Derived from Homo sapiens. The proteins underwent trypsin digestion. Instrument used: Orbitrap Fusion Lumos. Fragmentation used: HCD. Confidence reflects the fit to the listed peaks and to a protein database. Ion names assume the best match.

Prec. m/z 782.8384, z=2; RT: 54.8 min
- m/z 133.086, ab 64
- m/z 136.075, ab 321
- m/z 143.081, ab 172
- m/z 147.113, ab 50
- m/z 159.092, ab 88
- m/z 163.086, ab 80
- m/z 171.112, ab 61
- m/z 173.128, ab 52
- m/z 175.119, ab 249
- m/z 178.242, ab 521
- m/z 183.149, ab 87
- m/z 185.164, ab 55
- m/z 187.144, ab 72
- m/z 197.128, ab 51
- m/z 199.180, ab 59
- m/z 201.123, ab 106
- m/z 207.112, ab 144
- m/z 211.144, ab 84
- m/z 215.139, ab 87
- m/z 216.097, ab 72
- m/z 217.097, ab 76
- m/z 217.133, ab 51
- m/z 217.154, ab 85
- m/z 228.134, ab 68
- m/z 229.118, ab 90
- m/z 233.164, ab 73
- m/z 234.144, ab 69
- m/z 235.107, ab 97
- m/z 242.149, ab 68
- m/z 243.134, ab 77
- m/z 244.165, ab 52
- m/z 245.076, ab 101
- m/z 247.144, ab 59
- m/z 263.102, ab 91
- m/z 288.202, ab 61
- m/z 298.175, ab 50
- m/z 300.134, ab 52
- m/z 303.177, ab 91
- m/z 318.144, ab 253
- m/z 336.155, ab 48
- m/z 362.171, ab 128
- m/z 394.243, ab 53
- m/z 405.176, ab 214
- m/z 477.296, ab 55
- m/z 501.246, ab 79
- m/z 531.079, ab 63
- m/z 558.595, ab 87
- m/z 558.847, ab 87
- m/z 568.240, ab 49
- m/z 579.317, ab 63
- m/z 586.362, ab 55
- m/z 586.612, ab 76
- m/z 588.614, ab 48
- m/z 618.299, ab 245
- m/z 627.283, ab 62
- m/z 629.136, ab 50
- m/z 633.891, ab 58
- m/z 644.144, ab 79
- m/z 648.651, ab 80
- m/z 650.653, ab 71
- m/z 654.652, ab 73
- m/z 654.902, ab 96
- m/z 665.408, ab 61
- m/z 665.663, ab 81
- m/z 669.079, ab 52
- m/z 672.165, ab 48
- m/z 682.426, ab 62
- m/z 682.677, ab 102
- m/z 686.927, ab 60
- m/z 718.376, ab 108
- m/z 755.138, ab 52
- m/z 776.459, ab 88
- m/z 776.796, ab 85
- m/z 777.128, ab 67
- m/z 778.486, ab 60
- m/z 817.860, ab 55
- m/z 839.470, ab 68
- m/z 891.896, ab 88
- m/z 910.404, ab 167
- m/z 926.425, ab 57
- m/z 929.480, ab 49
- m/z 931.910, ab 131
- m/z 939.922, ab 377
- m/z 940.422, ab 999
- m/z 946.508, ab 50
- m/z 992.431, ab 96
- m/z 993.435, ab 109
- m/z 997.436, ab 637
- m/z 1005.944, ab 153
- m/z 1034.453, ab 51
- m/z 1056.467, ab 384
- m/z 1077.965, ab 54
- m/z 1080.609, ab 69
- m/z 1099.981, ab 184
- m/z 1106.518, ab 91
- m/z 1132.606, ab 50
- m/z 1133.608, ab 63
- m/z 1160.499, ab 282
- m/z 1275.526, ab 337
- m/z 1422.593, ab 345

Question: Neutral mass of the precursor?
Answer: Taking the proton mass 1.00728 off the m/z and then multiplying by 2 gives 1563.662 Da.

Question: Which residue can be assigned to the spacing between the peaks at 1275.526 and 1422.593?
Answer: Spacing 147.067 -> phenylalanine (F), residue mass 147.068.

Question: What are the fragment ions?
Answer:
| m/z | ion |
|---|---|
| 175.119 | y1 |
| 303.177 | y3 |
| 618.299 | y5 |
| 910.404 | y7 |
| 997.436 | y8 |
| 1160.499 | y9 |
| 1275.526 | y10 |
| 1422.593 | y11 |
| 143.081 | b1 |
| 405.176 | b3 |
| 568.240 | b4 |
| 136.075 | imm Y |
| 159.092 | imm W |

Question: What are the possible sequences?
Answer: [+43.0058]-VFDYSEYWEGAR
P(correct): 0.90

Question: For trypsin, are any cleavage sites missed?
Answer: None present.